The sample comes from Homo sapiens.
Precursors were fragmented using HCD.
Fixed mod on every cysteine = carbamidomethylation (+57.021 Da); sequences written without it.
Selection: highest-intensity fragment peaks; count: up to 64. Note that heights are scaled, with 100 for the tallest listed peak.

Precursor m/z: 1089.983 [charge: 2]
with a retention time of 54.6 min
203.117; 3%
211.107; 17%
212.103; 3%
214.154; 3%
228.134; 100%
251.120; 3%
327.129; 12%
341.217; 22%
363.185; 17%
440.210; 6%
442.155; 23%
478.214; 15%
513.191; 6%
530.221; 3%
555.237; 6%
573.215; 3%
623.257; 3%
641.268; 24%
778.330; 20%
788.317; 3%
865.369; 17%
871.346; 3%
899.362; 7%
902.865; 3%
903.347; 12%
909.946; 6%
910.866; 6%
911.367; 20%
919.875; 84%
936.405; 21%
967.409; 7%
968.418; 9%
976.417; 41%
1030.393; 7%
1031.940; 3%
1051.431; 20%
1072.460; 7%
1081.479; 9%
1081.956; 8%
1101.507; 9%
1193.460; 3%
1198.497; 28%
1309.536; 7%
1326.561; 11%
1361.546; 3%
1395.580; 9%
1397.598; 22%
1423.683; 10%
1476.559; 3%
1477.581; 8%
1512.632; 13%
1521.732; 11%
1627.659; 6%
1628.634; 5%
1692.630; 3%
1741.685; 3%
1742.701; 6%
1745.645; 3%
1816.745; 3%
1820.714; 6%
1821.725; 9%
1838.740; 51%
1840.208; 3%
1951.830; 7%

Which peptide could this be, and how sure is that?
VQLPNDDAQFDASHYDSEK (very high, 99%)

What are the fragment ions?
211.107 is b(2)-NH3; 212.103 is int. PN; 228.134 is b(2); 327.129 is int. PND; 341.217 is b(3); 363.185 is y(3); 440.210 is int. LPND; 442.155 is int. PNDD; 478.214 is y(4); 513.191 is int. PNDDA; 623.257 is y(5)-H2O; 641.268 is y(5); 778.330 is y(6); 865.369 is y(7); 871.346 is y(15)(2+); 910.866 is y(16)-H2O(2+); 911.367 is y(16)-NH3(2+); 919.875 is y(16)(2+); 936.405 is y(8); 967.409 is y(17)-H2O(2+); 976.417 is y(17)(2+); 1031.940 is y(18)-NH3(2+); 1051.431 is y(9); 1081.479 is prec-NH3(2+); 1198.497 is y(10); 1309.536 is y(11)-NH3; 1326.561 is y(11); 1397.598 is y(12); 1512.632 is y(13); 1627.659 is y(14); 1741.685 is y(15); 1816.745 is b(16); 1820.714 is y(16)-H2O; 1821.725 is y(16)-NH3; 1838.740 is y(16); 1951.830 is y(17)

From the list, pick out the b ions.
b2, b3 and b16.

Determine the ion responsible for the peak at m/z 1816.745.
That's b(16) at m/z 1816.745, in other words the first 16 residues (VQLPNDDAQFDASHYD), charge 1+.

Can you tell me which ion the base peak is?
The peak at m/z 228.134 belongs to b(2), i.e. the first 2 residues (VQ), charge 1+.